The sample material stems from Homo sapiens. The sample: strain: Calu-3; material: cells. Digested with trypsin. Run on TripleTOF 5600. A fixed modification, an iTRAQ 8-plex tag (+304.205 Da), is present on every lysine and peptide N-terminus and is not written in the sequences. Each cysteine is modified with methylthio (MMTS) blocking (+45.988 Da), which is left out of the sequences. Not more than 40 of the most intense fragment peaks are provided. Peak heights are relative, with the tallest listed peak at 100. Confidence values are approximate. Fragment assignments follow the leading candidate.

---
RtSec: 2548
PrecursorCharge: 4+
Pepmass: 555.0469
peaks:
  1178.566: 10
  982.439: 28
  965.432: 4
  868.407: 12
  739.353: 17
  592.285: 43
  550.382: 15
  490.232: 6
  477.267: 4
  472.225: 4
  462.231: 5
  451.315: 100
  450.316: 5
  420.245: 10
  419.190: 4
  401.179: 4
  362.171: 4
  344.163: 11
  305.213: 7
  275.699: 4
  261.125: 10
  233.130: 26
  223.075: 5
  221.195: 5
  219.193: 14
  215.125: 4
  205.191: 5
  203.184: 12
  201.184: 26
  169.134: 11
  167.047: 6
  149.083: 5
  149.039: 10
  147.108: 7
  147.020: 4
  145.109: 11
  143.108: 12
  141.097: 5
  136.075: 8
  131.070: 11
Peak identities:
136.075: Y immonium
233.130: PY-CO internal
261.125: PY internal
275.699: y2++
305.213: tag ion
344.163: PYT-H2O internal
362.171: PYT internal
419.190: PYTG internal
420.245: b1
451.315: y1
477.267: b2
490.232: PYTGA internal
550.382: y2
592.285: b3
739.353: b4
868.407: b5
965.432: b6-NH3
982.439: b6
1178.566: b8
Possible identities:
* DGDFENPVPYTGAVK (99%)
Molecular formula: C86[13C]14H153N23[15N]2O31
Calculated monoisotopic mass: 2216.1575 Da
Precursor error: +0.5 ppm
Explained intensity: 66%
Cleavages seen: 9 of 14
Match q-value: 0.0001
Source protein: Endoplasmic reticulum resident protein 29 (ERP29, P30040)
Species: Homo sapiens
Neutral mass: 2216.158 Da
Order taken from the database: P7-V8, P9-A13